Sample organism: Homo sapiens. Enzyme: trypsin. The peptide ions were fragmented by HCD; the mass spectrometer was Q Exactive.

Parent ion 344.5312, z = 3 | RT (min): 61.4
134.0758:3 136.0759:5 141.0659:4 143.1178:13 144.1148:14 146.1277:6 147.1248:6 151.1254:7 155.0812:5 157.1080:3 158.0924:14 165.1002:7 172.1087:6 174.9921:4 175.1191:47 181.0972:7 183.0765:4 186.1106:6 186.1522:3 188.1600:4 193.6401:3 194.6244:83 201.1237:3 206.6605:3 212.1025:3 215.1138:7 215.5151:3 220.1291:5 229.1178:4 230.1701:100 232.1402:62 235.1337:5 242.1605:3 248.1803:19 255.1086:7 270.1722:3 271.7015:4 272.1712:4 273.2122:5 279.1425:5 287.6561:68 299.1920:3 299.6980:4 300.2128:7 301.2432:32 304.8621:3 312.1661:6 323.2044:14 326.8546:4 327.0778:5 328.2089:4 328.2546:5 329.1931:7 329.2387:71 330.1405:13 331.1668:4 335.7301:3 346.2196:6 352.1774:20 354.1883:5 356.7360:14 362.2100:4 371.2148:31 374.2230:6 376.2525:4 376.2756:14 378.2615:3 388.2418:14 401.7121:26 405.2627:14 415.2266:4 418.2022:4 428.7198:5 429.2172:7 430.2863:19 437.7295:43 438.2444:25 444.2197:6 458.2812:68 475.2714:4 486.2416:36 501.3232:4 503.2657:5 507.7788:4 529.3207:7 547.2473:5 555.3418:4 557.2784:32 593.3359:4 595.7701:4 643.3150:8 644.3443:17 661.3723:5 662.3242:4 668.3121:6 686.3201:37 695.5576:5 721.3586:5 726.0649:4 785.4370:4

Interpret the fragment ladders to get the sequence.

Precursor neutral mass is 1030.572 Da (m/z 344.5312, charge state 3+).

y series, C-terminal residue first, counted from water plus a proton (19.018):
y1 175.1191: +156.1013 = R
y2 232.1402: +57.0211 = G
y3 388.2418: +156.1016 = R
y4 503.2657: +115.0239 = D
MH+ exceeds the last y ion by 528.31, corresponding to a mass that would fit L/I + W, after taking off the terminal +229.16

b ladder from the N-terminus, baseline proton = 1.007:
b1 329.2387: +328.2314 = V with the terminal +229.16
b2 458.2812: +129.0425 = E
b3 529.3207: +71.0395 = A
b4 644.3443: +115.0236 = D
From the last b ion to the whole peptide (MH+, less water): 369.22 = a gap that this step does not resolve

The peptide in the match is (+229.16)-VEADRGR, at 1030.572 Da by calculation.

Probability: 99%
Annotation: 230.1701 intact tag, 194.6244 y3²⁺, 329.2387 b1, 458.2812 b2, 287.6561 y5²⁺, 232.1402 y2, 175.1191 y1, 686.3201 y6-NH3, 486.2416 y4-NH3, 557.2784 y5-NH3, 301.2432 a1, 371.2148 y3-NH3, 352.1774 y6²⁺, 430.2863 a2, 644.3443 b4, 388.2418 y3, 158.0924 y1-NH3, 529.3207 b3, 215.1138 y2-NH3, 186.1106 y3-NH3²⁺, 503.2657 y4, 279.1425 y5-NH3²⁺, 501.3232 a3, 157.1080 y1-H2O